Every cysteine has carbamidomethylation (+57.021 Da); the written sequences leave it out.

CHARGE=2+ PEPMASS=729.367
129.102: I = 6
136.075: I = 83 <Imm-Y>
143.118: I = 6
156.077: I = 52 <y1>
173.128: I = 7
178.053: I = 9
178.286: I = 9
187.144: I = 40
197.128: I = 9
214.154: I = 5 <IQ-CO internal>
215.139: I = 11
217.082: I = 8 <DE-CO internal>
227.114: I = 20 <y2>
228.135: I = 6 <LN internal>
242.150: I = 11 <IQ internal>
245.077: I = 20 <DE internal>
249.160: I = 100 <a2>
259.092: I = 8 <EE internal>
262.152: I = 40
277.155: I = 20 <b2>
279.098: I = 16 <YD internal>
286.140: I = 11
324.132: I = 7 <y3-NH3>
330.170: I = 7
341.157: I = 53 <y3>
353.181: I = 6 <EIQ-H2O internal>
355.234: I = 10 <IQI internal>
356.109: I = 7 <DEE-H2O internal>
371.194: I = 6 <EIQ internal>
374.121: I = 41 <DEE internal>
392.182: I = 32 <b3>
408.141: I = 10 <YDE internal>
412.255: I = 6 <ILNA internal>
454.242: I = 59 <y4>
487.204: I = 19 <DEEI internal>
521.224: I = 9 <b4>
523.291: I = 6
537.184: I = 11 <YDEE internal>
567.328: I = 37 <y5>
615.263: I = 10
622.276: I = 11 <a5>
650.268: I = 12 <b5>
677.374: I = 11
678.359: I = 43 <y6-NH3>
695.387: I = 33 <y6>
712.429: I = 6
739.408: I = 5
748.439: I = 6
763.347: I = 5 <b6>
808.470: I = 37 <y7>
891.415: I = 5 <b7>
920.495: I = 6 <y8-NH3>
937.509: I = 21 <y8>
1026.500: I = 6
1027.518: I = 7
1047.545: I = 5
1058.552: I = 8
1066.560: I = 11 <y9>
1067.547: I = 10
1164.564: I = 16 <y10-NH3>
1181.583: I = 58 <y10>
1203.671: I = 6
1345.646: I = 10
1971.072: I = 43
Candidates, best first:
  LYDEEIQILNAH: 99%
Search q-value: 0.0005
Cleavage: one end was not made by the enzyme

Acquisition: Material from Mus musculus was analysed. Sample conditions: strain: EGFP-SSC cell line; material: spermatogonial stem cell lysate; treatment: H3S10ph peptide bait; time: 48 h differentiation co-culture; extract: biotin-streptavidin peptide pull-down, on-bead digest. The digest was prepared with trypsin. Measurements were performed with Orbitrap Fusion Lumos as the instrument. Charge deconvolution was applied to those fragments whose charge was readable.